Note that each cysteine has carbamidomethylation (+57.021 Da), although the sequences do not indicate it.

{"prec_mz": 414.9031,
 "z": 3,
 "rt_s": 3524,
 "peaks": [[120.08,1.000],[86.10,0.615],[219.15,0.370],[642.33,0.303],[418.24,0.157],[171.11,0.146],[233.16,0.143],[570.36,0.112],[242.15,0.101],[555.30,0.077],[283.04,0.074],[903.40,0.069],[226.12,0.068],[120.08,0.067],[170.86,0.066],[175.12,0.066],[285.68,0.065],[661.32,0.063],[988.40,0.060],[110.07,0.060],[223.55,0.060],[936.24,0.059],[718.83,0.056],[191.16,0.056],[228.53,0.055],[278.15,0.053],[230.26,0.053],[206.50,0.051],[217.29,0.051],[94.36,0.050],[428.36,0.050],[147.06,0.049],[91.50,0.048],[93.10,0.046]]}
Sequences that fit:
1. FVLGAISHSGVR, probability 0.90
PTMs: none
Formula: C56H91N17O15
Monoisotopic mass: 1241.6881 Da
Error: -0.5 ppm
Share of listed intensity explained: 67%
Cleavages seen: 4 of 11
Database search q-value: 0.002
Protein's organism: Sparus aurata
Observed mass: 1241.687 Da
Stretches of unproven order: F1-I6, S9-V11
Peak identities: 175.12 y(1), 418.24 y(4), 555.30 y(5), 278.15 y(5)²⁺, 642.33 y(6), 219.15 a(2), 171.11 int. LG, 242.15 int. LGA, 86.10 immonium L/I, 110.07 immonium H, 120.08 immonium F

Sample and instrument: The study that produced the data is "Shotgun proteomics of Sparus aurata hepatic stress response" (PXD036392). Sample origin: Sparus aurata. Conditions of this sample: material: liver; trial: net handling; time: 45 days. Digest: trypsin. Run on Q Exactive.